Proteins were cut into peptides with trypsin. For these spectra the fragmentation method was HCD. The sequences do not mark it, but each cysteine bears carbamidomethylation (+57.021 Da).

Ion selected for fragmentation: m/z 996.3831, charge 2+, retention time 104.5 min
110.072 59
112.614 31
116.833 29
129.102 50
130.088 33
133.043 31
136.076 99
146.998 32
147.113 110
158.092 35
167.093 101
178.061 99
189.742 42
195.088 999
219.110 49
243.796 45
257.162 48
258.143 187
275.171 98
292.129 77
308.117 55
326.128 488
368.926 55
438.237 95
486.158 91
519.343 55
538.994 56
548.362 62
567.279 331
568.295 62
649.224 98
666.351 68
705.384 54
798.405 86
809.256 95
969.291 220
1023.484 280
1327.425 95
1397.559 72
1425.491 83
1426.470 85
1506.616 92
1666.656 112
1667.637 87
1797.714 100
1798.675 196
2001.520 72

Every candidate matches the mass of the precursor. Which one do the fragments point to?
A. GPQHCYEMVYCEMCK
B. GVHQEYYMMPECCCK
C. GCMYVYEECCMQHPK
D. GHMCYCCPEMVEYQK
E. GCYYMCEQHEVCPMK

Answer: D
b and y ions matched to peaks: 1 for A, 1 for B, 1 for C, 15 for D and 1 for E.

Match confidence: 99%
What each peak is:
y1+: 147.113
y2+: 275.171
y3+: 438.237
y4+: 567.279
y5+: 666.351
y8+: 1023.484
y11+: 1506.616
y12+: 1666.656
b2+: 195.088
b3+: 326.128
b4+: 486.158
b5+: 649.224
b6+: 809.256
b7+: 969.291
b11+: 1425.491
y1-H2O+: 129.102
y1-NH3+: 130.088
y2-H2O+: 257.162
y2-NH3+: 258.143
b3-H2O+: 308.117
a2+: 167.093
internal YQ: 292.129
H immonium: 110.072
C(cam) immonium: 133.043
Y immonium: 136.076